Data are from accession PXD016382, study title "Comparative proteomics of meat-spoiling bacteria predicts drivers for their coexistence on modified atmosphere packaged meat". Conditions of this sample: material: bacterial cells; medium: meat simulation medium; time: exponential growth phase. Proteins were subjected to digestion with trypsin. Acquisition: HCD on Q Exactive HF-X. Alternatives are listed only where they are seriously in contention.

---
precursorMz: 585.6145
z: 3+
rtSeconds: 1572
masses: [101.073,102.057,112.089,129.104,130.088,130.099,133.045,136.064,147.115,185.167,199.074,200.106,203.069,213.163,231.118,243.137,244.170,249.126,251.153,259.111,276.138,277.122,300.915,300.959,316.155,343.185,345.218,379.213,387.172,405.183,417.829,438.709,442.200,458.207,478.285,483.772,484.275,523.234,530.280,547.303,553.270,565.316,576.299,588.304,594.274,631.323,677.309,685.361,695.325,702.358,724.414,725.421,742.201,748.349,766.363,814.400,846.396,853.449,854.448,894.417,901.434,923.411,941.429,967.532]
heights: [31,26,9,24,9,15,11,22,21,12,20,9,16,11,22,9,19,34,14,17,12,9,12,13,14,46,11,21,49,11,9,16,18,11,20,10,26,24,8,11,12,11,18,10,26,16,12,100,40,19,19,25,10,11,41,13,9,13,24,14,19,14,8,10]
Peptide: IHQVSC(+57.02)ESEPNETPK
Reliability: confident, 99%
Other contenders: none
PTMs: carbamidomethylation on C6
Molecular formula: C72H115N21O28S
Intensity explained: 38%
Bonds covered: 11 of 14
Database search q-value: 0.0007
From protein: Cardiolipin synthase (cls, A0AAW9K3Y1)
Location: 104-118
Protein's organism: Carnobacterium maltaromaticum
Residues the ladder does not order: I1-H2, C6-E7, N11-E12
Interpreted peaks: 101.07 immonium Q | 102.06 immonium E | 129.10 y1-H2O | 130.09 y1-NH3 | 133.05 immonium C(cam) | 147.12 y1 | 244.17 y2 | 251.15 b2 | 343.19 y6^2 | 345.22 y3 | 379.21 b3 | 442.20 int PNET | 478.29 b4 | 547.30 b5-H2O | 565.32 b5 | 588.30 y5 | 685.36 y6 | 814.40 y7 | 901.43 y8 | 923.41 b8-H2O | 941.43 b8